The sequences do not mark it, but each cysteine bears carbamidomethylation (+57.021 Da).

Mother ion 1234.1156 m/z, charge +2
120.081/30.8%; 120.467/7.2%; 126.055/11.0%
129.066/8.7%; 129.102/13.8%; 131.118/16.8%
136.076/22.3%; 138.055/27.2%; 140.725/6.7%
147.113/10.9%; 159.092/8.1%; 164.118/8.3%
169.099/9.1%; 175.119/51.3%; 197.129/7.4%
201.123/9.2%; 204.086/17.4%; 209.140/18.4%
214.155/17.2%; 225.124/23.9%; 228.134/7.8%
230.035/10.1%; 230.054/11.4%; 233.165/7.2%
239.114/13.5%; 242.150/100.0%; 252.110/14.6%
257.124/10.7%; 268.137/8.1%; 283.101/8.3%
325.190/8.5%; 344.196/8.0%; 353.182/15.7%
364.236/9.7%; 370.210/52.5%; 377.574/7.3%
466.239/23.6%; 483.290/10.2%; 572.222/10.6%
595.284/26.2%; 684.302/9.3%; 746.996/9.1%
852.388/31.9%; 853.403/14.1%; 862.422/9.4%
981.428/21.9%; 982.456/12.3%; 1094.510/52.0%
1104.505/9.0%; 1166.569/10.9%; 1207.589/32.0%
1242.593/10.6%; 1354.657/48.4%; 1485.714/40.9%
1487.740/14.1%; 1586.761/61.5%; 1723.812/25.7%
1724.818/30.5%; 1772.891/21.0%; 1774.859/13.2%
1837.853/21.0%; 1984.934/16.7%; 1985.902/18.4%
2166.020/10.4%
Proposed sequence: LQQLFNHTMFILEQEEYQR
Estimated confidence: 0.99
Calculated monoisotopic mass: 2466.2002 Da; Cleavages seen: 15 of 18; Observed mass: 2466.217 Da; Order not fixed by the main ion series: L1-Q2, Q14-E15, Y17-Q18
Peak identities:
120.081 → imm(F)
136.076 → imm(Y)
175.119 → y1
214.155 → a2
225.124 → b2-NH3
239.114 → internal-HT
242.150 → b2
252.110 → internal-NH
257.124 → internal-QQ
353.182 → b3-NH3
370.210 → b3
466.239 → y3
483.290 → b4
595.284 → y4
852.388 → y6
853.403 → y13-H2O++
862.422 → y13++
981.428 → y7
1094.510 → y8
1207.589 → y9
1242.593 → b10-H2O
1354.657 → y10
1485.714 → y11
1586.761 → y12
1723.812 → y13
1724.818 → y13 iso1
1837.853 → y14
1984.934 → y15

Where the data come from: Origin (species): Homo sapiens. Experimental condition: strain: MDA-MB-468; material: cell lysate; extract: anti-Flag immunopurification, on-bead digest. Enzymatic digestion was performed using trypsin. The measurements used Q Exactive Plus as the mass spectrometer and HCD for fragmentation.